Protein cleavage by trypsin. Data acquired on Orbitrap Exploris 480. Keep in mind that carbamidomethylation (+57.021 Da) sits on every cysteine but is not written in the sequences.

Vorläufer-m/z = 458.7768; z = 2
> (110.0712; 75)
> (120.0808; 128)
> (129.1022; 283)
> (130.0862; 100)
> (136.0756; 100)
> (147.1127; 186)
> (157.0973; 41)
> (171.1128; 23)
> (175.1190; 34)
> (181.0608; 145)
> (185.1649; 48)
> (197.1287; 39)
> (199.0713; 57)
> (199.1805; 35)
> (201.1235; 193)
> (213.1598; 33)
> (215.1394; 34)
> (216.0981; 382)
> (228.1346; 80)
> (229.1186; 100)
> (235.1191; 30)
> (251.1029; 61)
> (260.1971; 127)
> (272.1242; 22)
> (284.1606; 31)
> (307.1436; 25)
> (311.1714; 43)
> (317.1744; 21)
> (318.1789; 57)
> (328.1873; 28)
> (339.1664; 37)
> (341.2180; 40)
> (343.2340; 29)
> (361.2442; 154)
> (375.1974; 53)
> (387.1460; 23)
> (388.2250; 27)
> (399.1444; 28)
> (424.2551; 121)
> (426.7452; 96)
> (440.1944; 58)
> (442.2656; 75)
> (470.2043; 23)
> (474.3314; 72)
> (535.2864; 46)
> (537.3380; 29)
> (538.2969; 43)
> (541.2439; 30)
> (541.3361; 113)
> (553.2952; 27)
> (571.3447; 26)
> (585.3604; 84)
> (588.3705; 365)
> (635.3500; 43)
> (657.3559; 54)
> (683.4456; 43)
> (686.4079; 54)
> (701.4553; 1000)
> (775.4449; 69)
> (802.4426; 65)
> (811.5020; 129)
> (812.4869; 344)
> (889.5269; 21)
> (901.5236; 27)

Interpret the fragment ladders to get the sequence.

In neutral form, the 2+ precursor at m/z 458.7768 has a mass of 915.539 Da.

Reading from the C-terminal end, the y series starts at water plus a proton (19.018):
y1 147.1127: +128.0949 = K
y2 260.1971: +113.0844 = L/I
y3 361.2442: +101.0471 = T
y4 474.3314: +113.0872 = L/I
y5 588.3705: +114.0391 = N
y6 701.4553: +113.0848 = L/I
From the end of the y ladder to the whole peptide (MH+): 215.09 = a gap consistent with N + T, or Q + S

b ladder from the N-terminus, baseline proton = 1.007:
b2 216.0981: +215.0908 = a gap consistent with N + T, or Q + S
b? 657.3559: +441.2578 = unidentified residues
The whole peptide (MH+ - H2O) lies 241.18 above the last b ion, matching a gap consistent with K + L/I

Reading, N- to C-terminus: {215.0908}LNLTLK (unresolved stretches are given as masses). L is written for L/I.

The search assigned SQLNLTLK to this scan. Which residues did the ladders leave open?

- SQ: calculated 215.091, observed 215.0908
Total: 915.539 Da calculated, 915.539 Da from the precursor.

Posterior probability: 0.99
Matched peaks: y1-H2O (129.10), y1-NH3 (130.09), y1 (147.11), int(LT-H2O) (197.13), b2-NH3 (199.07), int(LT) (215.14), b2 (216.10), int(LN) (228.13), y2 (260.20), b3-H2O (311.17), int(LNL) (341.22), y3-H2O (343.23), y3 (361.24), int(LNLT) (442.27), y4 (474.33), b5-H2O (538.30), y5-NH3 (571.34), y5 (588.37), b6 (657.36), y6-H2O (683.45), y6 (701.46), y7-H2O (811.50), y7-NH3 (812.49)